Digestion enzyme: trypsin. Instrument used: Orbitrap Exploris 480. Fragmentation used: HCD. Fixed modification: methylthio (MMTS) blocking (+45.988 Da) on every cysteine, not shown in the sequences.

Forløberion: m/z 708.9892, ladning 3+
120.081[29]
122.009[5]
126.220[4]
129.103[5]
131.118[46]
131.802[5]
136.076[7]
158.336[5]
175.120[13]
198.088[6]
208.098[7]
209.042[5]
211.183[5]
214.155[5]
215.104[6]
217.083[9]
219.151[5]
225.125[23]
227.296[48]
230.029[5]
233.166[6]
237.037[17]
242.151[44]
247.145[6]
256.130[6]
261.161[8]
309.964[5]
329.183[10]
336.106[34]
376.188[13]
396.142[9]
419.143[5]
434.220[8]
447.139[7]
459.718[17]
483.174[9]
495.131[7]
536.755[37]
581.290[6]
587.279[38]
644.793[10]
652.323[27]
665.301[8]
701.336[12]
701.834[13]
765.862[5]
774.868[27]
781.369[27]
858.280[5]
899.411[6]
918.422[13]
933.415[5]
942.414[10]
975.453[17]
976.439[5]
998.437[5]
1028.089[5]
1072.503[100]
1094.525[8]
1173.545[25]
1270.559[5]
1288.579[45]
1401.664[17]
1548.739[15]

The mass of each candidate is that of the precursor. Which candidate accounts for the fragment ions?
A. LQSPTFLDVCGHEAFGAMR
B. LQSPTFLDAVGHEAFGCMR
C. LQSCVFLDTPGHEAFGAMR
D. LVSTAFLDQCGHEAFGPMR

C = LQSCVFLDTPGHEAFGAMR.

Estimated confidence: fairly high
Explained peaks: 175.120 = y1 | 434.220 = y4 | 581.290 = y5 | 652.323 = y6 | 781.369 = y7 | 918.422 = y8 | 459.718 = y8^2 | 975.453 = y9 | 1072.503 = y10 | 536.755 = y10^2 | 1173.545 = y11 | 587.279 = y11^2 | 1288.579 = y12 | 644.793 = y12^2 | 1401.664 = y13 | 701.336 = y13^2 | 1548.739 = y14 | 774.868 = y14^2 | 942.414 = y17^2 | 242.151 = b2 | 329.183 = b3 | 1270.559 = y12-18 | 765.862 = y14-18^2 | 933.415 = y17-18^2 | 225.125 = b2-17 | 214.155 = a2 | 209.042 = int(SC-28) | 217.083 = int(DT) | 219.151 = int(VF-28) | 233.166 = int(FL-28) | 237.037 = int(SC) | 247.145 = int(VF) | 256.130 = int(TPG) | 261.161 = int(FL) | 336.106 = int(SCV) | 376.188 = int(FLD) | 396.142 = int(CVF) | 483.174 = int(SCVF) | 120.081 = F immonium | 701.834 = y13^2 M+1